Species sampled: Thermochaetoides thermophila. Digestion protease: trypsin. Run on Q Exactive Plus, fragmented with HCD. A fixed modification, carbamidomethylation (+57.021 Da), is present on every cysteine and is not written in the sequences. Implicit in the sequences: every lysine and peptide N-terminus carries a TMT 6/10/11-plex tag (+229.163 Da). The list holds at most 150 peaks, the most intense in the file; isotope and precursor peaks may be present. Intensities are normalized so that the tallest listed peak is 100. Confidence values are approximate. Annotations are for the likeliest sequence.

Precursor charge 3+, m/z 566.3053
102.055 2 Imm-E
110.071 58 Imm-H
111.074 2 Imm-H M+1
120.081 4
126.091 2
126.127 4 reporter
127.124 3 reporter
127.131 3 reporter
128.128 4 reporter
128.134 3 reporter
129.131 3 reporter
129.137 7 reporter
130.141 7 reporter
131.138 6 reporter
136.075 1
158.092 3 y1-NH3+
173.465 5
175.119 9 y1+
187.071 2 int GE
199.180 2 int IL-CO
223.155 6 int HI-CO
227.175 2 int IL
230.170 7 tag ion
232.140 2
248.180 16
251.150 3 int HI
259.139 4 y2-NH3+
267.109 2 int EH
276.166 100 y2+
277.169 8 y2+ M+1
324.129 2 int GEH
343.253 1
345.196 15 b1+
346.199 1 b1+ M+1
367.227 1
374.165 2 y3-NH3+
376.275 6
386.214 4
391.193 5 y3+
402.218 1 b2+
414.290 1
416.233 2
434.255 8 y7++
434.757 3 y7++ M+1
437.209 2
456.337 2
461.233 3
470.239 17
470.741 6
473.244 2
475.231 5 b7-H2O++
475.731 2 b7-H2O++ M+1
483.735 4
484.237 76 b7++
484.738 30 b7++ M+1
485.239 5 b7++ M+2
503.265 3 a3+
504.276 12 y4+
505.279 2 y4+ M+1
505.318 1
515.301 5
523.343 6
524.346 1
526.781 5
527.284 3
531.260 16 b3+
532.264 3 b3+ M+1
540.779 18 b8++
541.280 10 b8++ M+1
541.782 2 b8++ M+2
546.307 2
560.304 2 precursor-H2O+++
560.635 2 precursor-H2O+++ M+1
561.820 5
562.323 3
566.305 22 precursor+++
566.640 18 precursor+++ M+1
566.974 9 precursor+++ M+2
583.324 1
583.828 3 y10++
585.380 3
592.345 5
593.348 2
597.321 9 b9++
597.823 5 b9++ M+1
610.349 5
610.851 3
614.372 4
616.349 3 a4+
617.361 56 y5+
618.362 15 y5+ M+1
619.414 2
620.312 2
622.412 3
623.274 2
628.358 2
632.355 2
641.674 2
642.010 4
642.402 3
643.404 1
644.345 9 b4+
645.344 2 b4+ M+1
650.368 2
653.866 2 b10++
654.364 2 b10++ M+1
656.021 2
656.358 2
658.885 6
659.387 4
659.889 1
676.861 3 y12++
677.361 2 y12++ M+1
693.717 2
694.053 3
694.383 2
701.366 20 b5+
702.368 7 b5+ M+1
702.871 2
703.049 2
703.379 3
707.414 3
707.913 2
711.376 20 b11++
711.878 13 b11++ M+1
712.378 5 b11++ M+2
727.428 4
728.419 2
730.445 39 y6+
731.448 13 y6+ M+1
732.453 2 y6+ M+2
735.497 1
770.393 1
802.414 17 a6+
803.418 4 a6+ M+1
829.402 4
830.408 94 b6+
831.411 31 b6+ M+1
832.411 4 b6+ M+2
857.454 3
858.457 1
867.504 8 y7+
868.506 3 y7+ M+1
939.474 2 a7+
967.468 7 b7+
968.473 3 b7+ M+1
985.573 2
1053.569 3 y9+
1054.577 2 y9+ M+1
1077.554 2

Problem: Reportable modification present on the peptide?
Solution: Affirmative: deamidation on N1.

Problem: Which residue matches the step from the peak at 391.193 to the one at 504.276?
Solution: Observed 113.083, residue mass 113.084, matched to leucine or isoleucine (L/I).

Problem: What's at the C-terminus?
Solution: That is arginine (R).

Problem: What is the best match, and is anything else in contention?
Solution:
- N[Deamidated]GELGEHILLDTR [0.99]